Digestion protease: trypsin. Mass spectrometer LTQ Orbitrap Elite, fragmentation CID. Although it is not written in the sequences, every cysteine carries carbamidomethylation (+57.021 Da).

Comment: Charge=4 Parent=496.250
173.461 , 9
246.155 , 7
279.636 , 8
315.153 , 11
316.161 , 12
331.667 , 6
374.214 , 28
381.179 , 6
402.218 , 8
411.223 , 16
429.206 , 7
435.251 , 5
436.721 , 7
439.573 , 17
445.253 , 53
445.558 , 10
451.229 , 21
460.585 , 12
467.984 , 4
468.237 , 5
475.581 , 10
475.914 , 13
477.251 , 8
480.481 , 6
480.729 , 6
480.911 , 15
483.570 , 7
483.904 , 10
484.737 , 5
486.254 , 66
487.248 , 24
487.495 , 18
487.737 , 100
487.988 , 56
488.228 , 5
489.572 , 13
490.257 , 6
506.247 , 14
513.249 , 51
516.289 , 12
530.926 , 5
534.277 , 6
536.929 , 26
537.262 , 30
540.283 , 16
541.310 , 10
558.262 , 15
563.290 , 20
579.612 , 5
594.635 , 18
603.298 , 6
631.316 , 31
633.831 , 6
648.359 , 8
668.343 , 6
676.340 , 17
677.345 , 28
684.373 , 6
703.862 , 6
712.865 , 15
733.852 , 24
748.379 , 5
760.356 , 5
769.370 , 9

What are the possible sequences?
RGDSAAASRVPGPEDAAQAR
Est. probability: 0.99

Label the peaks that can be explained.
486.254 b10²⁺ | 445.253 y4 | 513.249 b16³⁺ | 631.316 y6 | 537.262 b17³⁺ iso1 | 677.345 y13²⁺ | 374.214 y3 | 536.929 b17³⁺ | 733.852 b15²⁺ | 451.229 b14³⁺ | 563.290 b12²⁺ | 676.340 b14²⁺ | 558.262 b6 | 712.865 y14²⁺ | 506.247 y10²⁺ | 489.572 b15³⁺ | 475.914 y14³⁺ iso1 | 516.289 y5 | 316.161 y6²⁺ | 315.153 b7²⁺ | 475.581 y14³⁺ | 769.370 b16²⁺ | 279.636 b6²⁺ | 477.251 b10-H2O²⁺ | 436.721 b9²⁺ | 246.155 y2 | 429.206 y8²⁺ | 603.298 b19³⁺ | 633.831 y12²⁺ | 703.862 y14-H2O²⁺ | 381.179 int PGPE | 668.343 y13-H2O²⁺ | 579.612 b18³⁺ | 748.379 y15²⁺ | 760.356 y7